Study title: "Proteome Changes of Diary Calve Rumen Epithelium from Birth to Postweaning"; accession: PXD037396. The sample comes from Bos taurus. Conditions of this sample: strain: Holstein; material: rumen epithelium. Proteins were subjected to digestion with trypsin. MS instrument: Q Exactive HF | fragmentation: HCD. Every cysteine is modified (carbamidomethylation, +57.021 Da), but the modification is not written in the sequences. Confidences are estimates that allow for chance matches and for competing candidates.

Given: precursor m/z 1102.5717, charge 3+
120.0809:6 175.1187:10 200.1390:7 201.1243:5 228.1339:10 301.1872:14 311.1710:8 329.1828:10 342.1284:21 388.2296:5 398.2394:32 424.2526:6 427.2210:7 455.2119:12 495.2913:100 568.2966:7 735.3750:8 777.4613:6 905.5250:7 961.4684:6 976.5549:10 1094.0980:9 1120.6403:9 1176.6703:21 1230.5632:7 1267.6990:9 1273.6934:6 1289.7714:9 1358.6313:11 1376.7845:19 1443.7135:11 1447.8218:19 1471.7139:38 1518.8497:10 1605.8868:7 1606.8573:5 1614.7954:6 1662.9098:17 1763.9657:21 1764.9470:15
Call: SLQYSRPEGPDGALPEDLLFGNLDLLPPPGK [fairly confident]
Chemical formula: C150H233N37O47; Calculated monoisotopic mass: 3304.6980 Da; Precursor error: -1.4 ppm; Matched intensity: 60%; Bonds covered: 12 of 30; Order not fixed by the main ion series: S1-L2, Y4-R6, P7-E8, G9-D11, G12-A13, P15-L19, G21-L26, P29-K31
Fragment ions:
120.0809 6 immonium F
175.1187 10 ?
200.1390 7 internal NL-28
201.1243 5 b(2)
228.1339 10 internal NL
301.1872 14 y(3)
311.1710 8 b(3)-18
329.1828 10 b(3)
342.1284 21 internal PED
388.2296 5 ?
398.2394 32 y(4)
424.2526 6 ?
427.2210 7 ?
455.2119 12 internal LPED
495.2913 100 y(5)
568.2966 7 internal PEDLL
735.3750 8 b(6)
777.4613 6 ?
905.5250 7 ?
961.4684 6 b(8)
976.5549 10 ?
1094.0980 9 ?
1120.6403 9 y(11)
1176.6703 21 ?
1230.5632 7 b(11)
1267.6990 9 y(12)
1273.6934 6 ?
1289.7714 9 ?
1358.6313 11 b(13)
1376.7845 19 ?
1443.7135 11 a(14)
1447.8218 19 ?
1471.7139 38 b(14)
1518.8497 10 ?
1605.8868 7 ?
1606.8573 5 ?
1614.7954 6 ?
1662.9098 17 ?
1763.9657 21 ?
1764.9470 15 ?